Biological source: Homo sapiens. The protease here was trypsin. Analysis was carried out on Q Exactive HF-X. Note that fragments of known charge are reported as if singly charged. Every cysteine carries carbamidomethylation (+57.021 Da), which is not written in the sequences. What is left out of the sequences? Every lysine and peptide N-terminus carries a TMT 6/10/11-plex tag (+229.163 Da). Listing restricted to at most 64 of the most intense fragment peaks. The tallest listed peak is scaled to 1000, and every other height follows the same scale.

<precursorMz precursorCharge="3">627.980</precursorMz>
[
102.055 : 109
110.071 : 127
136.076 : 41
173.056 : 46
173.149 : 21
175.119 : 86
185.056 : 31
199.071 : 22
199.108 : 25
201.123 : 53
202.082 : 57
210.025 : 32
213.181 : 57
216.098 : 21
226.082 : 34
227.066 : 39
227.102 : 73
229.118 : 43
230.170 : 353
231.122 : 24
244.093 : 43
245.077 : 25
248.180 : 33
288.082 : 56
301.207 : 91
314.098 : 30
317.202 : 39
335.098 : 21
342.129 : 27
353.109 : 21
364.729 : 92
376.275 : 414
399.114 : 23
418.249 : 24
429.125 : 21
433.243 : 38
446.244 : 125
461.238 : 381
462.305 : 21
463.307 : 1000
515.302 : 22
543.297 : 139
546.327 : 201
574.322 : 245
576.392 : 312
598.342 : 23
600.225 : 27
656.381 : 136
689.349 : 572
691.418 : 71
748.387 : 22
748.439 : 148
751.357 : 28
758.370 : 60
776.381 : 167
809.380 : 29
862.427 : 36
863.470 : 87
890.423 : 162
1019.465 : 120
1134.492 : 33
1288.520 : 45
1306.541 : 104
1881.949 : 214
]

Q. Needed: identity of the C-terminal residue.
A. K, that is, lysine.

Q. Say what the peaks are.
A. 376.275 -> y1 | 463.307 -> y2 | 576.392 -> y3 | 691.418 -> y4 | 748.439 -> y5 | 863.470 -> y6 | 301.207 -> b1 | 461.238 -> b2 | 574.322 -> b3 | 689.349 -> b4 | 776.381 -> b5 | 890.423 -> b6 | 1019.465 -> b7 | 1134.492 -> b8 | 1306.541 -> b10 | 758.370 -> b5-H2O | 1288.520 -> b10-H2O | 433.243 -> a2 | 546.327 -> a3 | 748.387 -> a5 | 862.427 -> a6 | 173.056 -> internal DG | 201.123 -> internal LS | 202.082 -> internal SN | 216.098 -> internal NE-CO | 226.082 -> internal NE-H2O | 227.066 -> internal ED-H2O | 229.118 -> internal ID | 244.093 -> internal NE | 245.077 -> internal ED | 288.082 -> internal DGD | 102.055 -> immonium E | 230.170 -> intact tag

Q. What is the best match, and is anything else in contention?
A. ACIDSNEDGDLSK - confident, 99%

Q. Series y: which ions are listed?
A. y1, y2, y3, y4, y5 and y6.

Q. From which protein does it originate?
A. Tripeptidyl-peptidase 2 (TPP2, P29144), residues 208 to 220.